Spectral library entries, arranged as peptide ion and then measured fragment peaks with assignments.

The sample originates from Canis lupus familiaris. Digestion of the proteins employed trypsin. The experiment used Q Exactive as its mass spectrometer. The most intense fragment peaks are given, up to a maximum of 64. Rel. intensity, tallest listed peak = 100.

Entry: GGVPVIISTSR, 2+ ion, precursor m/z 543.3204
130.085	5	?
136.075	22	?
169.133	63	int VP-CO
175.118	18	y1
193.097	24	?
197.128	65	int VP
310.213	18	int PVI
311.171	5	b4
363.199	5	y3
436.763	33	y8^2
450.230	19	y4
485.283	22	?
488.284	6	?
563.315	45	y5
634.368	6	?
635.372	17	?
676.397	100	y6
763.433	6	?
775.459	32	y7
864.475	6	?
872.521	66	y8
Confidence: secure

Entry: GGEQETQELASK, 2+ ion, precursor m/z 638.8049
115.051	38	b2
129.066	6	?
129.102	28	y1-H2O
130.050	9	?
130.086	6	y1-NH3
136.075	17	?
147.112	29	y1
187.071	16	int GE
187.144	5	?
212.102	6	int TQ-H2O
216.098	5	a3
216.134	7	y2-H2O
230.113	14	int TQ
234.145	57	y2
240.098	37	int EQ-H2O
241.082	14	?
244.093	40	b3
249.109	6	?
258.109	37	int EQ
261.119	24	?
284.732	4	?
305.182	63	y3
309.119	6	?
310.102	5	?
315.129	6	int GEQ
327.130	5	?
341.150	5	?
348.118	7	?
355.125	5	b4-NH3
359.156	7	int QET
372.152	8	b4
417.197	5	?
418.266	39	y4
448.150	5	?
452.178	6	?
483.183	4	b5-H2O
499.252	5	?
499.747	6	?
501.189	5	b5
508.256	26	y9-H2O^2
547.307	31	y5
567.204	6	?
599.239	6	?
630.305	5	?
657.363	6	y6-H2O
658.341	9	y6-NH3
675.372	22	y6
776.416	100	y7
887.450	19	y8-H2O
905.456	70	y8
998.473	6	?
1016.493	24	y9-NH3
1033.523	22	y9
Confidence: secure

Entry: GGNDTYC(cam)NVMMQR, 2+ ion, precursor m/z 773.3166
175.119	26	y1
303.178	23	y2
344.121	54	b4
434.217	46	y3
471.292	16	?
565.255	100	y4
664.332	20	y5
778.370	52	y6
938.402	86	y7
1005.328	15	?
1101.462	96	y8
1202.518	48	y9
Confidence: secure

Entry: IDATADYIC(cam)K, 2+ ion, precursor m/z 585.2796
147.112	8	y1
157.134	87	?
183.112	27	?
185.128	36	?
187.071	9	int DA
201.123	43	a2
217.082	7	?
229.118	94	b2
288.118	8	int DAT
300.154	22	b3
307.143	82	y2
350.137	8	?
381.213	11	?
420.230	25	y3
495.260	10	?
583.292	25	y4
626.304	11	?
698.316	10	y5
741.326	29	?
769.358	41	y6
870.386	50	y7
941.445	56	y8
985.392	100	?
1056.446	92	y9
Confidence: secure

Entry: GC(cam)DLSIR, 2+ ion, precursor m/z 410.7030
127.050	9	?
129.102	6	?
130.086	2	?
133.043	2	C(cam) immonium
147.112	6	?
156.012	3	?
158.092	3	y1-NH3
173.128	67	int LS-CO
175.119	23	y1
184.006	5	?
185.092	2	?
190.064	12	a2
201.033	21	?
201.123	14	int LS
218.059	16	b2
242.077	19	?
260.197	6	?
271.177	2	y2-NH3
276.066	3	int C(cam)D
288.203	6	y2
298.140	2	?
333.086	10	b3
342.129	3	?
358.208	5	y3-NH3
360.141	3	?
361.247	5	?
375.235	32	y3
382.194	2	y6^2
393.190	2	?
488.319	44	y4
488.384	2	?
490.290	6	?
585.339	7	y5-H2O
586.326	2	y5-NH3
601.319	8	?
603.346	100	y5
619.331	30	?
Confidence: secure

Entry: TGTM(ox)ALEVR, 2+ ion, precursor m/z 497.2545
120.081	100	?
129.101	17	?
130.086	6	?
131.081	5	a2
136.075	6	?
147.112	14	?
159.077	20	b2
167.081	4	?
171.113	4	?
173.128	10	?
175.119	90	y1
199.107	11	?
201.086	4	?
227.102	9	?
231.079	5	?
233.165	81	?
242.112	6	b3-H2O
249.089	5	?
255.145	6	?
260.124	10	b3
261.159	11	?
272.171	15	?
274.187	36	y2
276.154	5	?
304.161	5	?
307.141	5	?
335.699	5	?
341.182	11	?
342.165	18	?
347.192	6	?
358.169	5	?
370.124	5	?
377.216	6	?
384.188	10	?
388.687	6	?
401.214	12	?
403.229	23	y3
404.195	15	?
405.727	6	?
409.216	4	y7-H2O^2
437.727	14	y8-H2O^2
438.236	34	?
446.204	17	?
456.249	5	?
476.236	5	?
480.257	39	?
481.240	41	?
488.250	11	precursor-H2O^2
516.314	36	y4
578.307	11	?
587.262	6	?
587.350	73	y5
605.278	22	?
665.305	5	?
670.391	24	y6-CH4SO
715.330	20	?
716.310	46	?
733.337	50	?
734.384	26	y6
777.352	5	?
794.350	5	?
828.455	5	y8-CH4SO
835.441	5	y7
846.420	16	?
Confidence: secure